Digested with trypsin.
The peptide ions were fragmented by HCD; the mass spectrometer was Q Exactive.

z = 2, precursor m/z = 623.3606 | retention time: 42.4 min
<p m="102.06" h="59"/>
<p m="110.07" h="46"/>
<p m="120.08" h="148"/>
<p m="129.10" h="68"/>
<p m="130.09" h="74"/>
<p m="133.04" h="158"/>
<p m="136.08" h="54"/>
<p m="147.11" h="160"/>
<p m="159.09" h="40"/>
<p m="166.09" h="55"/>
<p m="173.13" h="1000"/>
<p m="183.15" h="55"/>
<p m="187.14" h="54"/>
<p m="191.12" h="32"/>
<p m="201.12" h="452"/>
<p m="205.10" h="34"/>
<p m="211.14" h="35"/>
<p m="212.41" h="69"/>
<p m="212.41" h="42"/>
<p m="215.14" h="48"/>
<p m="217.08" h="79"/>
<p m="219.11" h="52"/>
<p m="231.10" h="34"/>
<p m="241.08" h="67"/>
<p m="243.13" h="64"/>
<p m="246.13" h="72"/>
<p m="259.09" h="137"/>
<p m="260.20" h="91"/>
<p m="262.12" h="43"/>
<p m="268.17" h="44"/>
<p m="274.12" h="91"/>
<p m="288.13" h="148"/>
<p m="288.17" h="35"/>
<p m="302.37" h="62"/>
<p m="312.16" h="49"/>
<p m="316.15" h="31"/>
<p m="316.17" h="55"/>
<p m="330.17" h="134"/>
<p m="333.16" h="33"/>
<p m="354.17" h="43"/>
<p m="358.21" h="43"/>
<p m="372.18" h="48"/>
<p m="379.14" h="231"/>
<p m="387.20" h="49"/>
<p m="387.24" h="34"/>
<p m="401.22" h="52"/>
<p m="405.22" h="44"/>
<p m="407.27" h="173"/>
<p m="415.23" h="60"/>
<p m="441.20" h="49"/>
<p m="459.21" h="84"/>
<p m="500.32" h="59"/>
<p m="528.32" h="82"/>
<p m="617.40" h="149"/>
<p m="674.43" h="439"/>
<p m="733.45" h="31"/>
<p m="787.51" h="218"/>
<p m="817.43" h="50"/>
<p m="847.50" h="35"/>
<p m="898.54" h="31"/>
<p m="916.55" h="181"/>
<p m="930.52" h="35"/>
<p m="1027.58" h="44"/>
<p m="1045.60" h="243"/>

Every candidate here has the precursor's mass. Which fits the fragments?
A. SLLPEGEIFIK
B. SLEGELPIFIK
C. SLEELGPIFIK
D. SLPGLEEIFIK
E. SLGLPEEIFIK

Select C (SLEELGPIFIK).

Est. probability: 0.99
Ions assigned: 173.13 a2 | 201.12 b2 | 674.43 y6 | 1045.60 y9 | 787.51 y7 | 916.55 y8 | 407.27 y3 | 147.11 y1 | 617.40 y5 | 120.08 F immonium | 259.09 int. EE | 330.17 b3 | 260.20 y2 | 459.21 b4 | 130.09 y1-17 | 129.10 y1-18 | 241.08 int. EE-18 | 243.13 int. LE | 415.23 int. GPIF | 102.06 E immonium | 183.15 int. PI-28 | 441.20 b4-18 | 312.16 b3-18 | 372.18 int. LEE | 215.14 int. LE-28 | 1027.58 y9-18 | 268.17 int. LGP | 358.21 int. PIF | 354.17 int. LEE-18 | 211.14 int. PI | 231.10 int. EE-28 | 898.54 y8-18